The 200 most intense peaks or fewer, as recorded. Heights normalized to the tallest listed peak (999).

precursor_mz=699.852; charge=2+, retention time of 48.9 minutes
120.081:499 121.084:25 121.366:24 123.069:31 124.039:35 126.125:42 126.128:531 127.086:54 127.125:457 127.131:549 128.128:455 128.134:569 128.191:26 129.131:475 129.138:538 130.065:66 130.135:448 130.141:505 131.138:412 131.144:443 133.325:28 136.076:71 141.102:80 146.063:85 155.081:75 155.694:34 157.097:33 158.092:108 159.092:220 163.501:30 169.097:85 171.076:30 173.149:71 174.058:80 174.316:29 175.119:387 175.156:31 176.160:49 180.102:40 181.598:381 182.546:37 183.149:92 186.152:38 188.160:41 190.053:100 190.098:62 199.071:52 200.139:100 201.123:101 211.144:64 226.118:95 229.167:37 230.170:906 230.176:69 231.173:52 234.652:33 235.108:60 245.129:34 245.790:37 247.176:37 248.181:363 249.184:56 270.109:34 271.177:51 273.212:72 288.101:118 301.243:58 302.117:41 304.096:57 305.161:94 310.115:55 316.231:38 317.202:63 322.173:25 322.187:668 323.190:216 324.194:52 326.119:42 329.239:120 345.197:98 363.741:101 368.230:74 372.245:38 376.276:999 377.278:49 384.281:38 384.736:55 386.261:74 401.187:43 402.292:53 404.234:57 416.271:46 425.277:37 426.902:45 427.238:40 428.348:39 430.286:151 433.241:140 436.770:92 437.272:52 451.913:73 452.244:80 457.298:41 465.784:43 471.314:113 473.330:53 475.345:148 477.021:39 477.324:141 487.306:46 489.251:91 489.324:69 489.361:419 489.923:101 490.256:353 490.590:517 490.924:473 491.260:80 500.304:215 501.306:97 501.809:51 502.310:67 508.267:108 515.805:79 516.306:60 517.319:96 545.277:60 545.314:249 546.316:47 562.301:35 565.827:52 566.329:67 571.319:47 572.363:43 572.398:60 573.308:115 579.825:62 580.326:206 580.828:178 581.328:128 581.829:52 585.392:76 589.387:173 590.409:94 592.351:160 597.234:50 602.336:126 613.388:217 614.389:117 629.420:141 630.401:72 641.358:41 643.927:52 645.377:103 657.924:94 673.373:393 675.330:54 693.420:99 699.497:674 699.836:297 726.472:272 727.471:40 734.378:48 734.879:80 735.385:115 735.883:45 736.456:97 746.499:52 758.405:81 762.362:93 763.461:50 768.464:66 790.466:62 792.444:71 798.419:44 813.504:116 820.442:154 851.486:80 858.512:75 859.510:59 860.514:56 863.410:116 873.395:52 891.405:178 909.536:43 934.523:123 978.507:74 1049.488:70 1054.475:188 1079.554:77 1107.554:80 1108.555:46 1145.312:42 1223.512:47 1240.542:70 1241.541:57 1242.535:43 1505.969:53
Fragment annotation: y1 = 376.28, y2 = 475.35, y3 = 589.39, y4 = 736.46, y5 = 851.49, b1 = 174.06, b2 = 288.10, b3 = 401.19, y3-NH3 = 572.36, y6-CH4SO = 934.52, a1 = 146.06, imm F = 120.08, intact tag = 230.17, reporter = 126.13, reporter = 126.13, reporter = 127.13, reporter = 127.13, reporter = 128.13, reporter = 128.13, reporter = 129.13, reporter = 129.14, reporter = 130.14, reporter = 130.14, reporter = 131.14, reporter = 131.14, imm F isotope = 121.08, intact tag isotope = 231.17, y1 isotope = 377.28
Hits:
- [+42.0106]-MNIM[+15.9949]DFNVK[+229.1629] 80%
- [+42.0106]-M[+15.9949]NIMDFNVK[+229.1629] 10%
Too few site-determining ions to place the modification firmly.
Protein match: Endophilin-B1 (Sh3glb1, Q6AYE2)
Protein positions: 1-9
Protein's organism: Rattus norvegicus
Likely also present: [+229.1629]-GVNLPGAAVDLPAVSEK[+229.1629], 3+, precursor 699.08. Ions: b2 = 386.26, b3 = 500.30, y3 = 592.35, b4 = 613.39, y6 = 859.51, b8 = 909.54

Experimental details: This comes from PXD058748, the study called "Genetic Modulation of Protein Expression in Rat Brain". Material from Rattus norvegicus was analysed. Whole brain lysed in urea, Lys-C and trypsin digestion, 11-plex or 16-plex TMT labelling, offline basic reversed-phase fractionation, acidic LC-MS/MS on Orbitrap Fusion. The sample: material: whole brain. Proteins were subjected to digestion with trypsin. Measured on Orbitrap Fusion (HCD).